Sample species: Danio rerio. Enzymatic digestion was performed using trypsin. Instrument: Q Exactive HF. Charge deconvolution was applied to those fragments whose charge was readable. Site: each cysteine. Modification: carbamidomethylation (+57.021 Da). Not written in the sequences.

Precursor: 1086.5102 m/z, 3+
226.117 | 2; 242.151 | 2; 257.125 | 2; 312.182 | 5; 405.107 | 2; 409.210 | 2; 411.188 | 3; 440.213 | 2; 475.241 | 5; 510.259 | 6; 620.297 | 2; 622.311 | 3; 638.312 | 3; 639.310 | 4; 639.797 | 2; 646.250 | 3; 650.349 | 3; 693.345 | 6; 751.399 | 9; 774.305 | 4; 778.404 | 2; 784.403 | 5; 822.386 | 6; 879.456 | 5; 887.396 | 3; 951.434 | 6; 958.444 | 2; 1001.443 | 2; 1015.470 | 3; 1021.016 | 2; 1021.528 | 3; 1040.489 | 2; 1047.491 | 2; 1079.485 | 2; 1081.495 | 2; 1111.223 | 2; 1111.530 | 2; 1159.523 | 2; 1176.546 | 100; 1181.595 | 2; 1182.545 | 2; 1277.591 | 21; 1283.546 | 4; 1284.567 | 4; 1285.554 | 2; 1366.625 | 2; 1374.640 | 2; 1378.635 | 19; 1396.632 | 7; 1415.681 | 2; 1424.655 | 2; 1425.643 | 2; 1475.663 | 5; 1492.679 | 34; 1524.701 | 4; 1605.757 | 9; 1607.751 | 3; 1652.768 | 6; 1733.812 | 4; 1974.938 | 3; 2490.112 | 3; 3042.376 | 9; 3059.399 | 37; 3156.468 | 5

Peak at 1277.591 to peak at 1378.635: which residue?
Here the gap is 101.044, a match for threonine (T) with its residue mass of 101.048.

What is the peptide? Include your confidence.
TPPDVQLQCEDLQQINTTPQEEAFYHR
Conf.: 99%
Also possible: none

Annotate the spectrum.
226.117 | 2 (int(PQ)); 242.151 | 2 (int(QL)); 257.125 | 2 (int(QQ)); 312.182 | 5 (y2); 405.107 | 2 (int(CED)); 409.210 | 2 (int(PPDV)); 411.188 | 3 (b4); 440.213 | 2 (int(PDVQ)); 475.241 | 5 (y3); 510.259 | 6 (b5); 620.297 | 2 (b6-H2O); 622.311 | 3 (y4); 638.312 | 3 (b6); 639.310 | 4 (y10 2+); 639.797 | 2 (n/a); 646.250 | 3 (n/a); 650.349 | 3 (int(PPDVQL)); 693.345 | 6 (y5); 751.399 | 9 (b7); 774.305 | 4 (n/a); 778.404 | 2 (n/a); 784.403 | 5 (n/a); 822.386 | 6 (y6); 879.456 | 5 (b8); 887.396 | 3 (n/a); 951.434 | 6 (y7); 958.444 | 2 (n/a); 1001.443 | 2 (n/a); 1015.470 | 3 (n/a); 1021.016 | 2 (n/a); 1021.528 | 3 (n/a); 1040.489 | 2 (n/a); 1047.491 | 2 (n/a); 1079.485 | 2 (y8); 1081.495 | 2 (n/a); 1111.223 | 2 (n/a); 1111.530 | 2 (n/a); 1159.523 | 2 (y9-NH3); 1176.546 | 100 (y9); 1181.595 | 2 (n/a); 1182.545 | 2 (n/a); 1277.591 | 21 (y10); 1283.546 | 4 (b11); 1284.567 | 4 (n/a); 1285.554 | 2 (n/a); 1366.625 | 2 (n/a); 1374.640 | 2 (y22 2+); 1378.635 | 19 (y11); 1396.632 | 7 (b12); 1415.681 | 2 (y23-NH3 2+); 1424.655 | 2 (n/a); 1425.643 | 2 (n/a); 1475.663 | 5 (y12-NH3); 1492.679 | 34 (y12); 1524.701 | 4 (b13); 1605.757 | 9 (y13); 1607.751 | 3 (n/a); 1652.768 | 6 (b14); 1733.812 | 4 (y14); 1974.938 | 3 (y16); 2490.112 | 3 (y20-NH3); 3042.376 | 9 (y25-NH3); 3059.399 | 37 (y25); 3156.468 | 5 (y26)

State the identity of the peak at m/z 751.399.
The ion b7 accounts for m/z 751.399: the first 7 residues (TPPDVQL), charge 1+.

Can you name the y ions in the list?
y2, y3, y4, y5, y6, y7, y8, y9, y10, y11, y12, y13, y14, y16, y22, y25 and y26.

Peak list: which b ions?
b4, b5, b6, b7, b8, b11, b12, b13 and b14.

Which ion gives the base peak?
That's y9 at m/z 1176.546, in other words the last 9 residues (PQEEAFYHR), charge 1+.